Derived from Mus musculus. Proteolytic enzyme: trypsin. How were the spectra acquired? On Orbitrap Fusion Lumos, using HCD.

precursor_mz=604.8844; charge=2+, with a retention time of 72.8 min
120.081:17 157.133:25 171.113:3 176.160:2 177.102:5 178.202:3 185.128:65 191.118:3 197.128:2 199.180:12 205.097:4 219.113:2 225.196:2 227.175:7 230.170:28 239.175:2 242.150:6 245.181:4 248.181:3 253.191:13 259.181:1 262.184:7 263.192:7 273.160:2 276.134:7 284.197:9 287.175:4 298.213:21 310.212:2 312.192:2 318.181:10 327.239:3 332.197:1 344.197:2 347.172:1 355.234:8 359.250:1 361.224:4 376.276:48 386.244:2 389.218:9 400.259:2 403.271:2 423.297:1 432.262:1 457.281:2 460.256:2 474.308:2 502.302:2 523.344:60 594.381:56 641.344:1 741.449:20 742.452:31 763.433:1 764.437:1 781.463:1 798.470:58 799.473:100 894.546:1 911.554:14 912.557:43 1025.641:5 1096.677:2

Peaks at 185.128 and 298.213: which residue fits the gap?
Here the gap is 113.085, a match for leucine or isoleucine (L/I) with its residue mass of 113.084.

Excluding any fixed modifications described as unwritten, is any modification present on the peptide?
Yes - a TMT 6/10/11-plex tag on K9.

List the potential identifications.
IAILGFAFK[TMT6plex] (prob. 99%)

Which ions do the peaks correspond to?
- 120.08: immonium F
- 157.13: a2
- 171.11: internal LG
- 177.10: internal GF-CO
- 185.13: b2
- 191.12: internal FA-CO
- 199.18: internal IL-CO
- 205.10: internal GF
- 219.11: internal FA
- 227.18: internal IL
- 230.17: intact tag
- 276.13: internal GFA
- 284.20: internal ILG
- 298.21: b3
- 318.18: internal LGF
- 355.23: internal AILG
- 359.25: y1-NH3
- 376.28: y1
- 389.22: internal LGFA
- 523.34: y2
- 594.38: y3
- 741.45: y4
- 798.47: y5
- 911.55: y6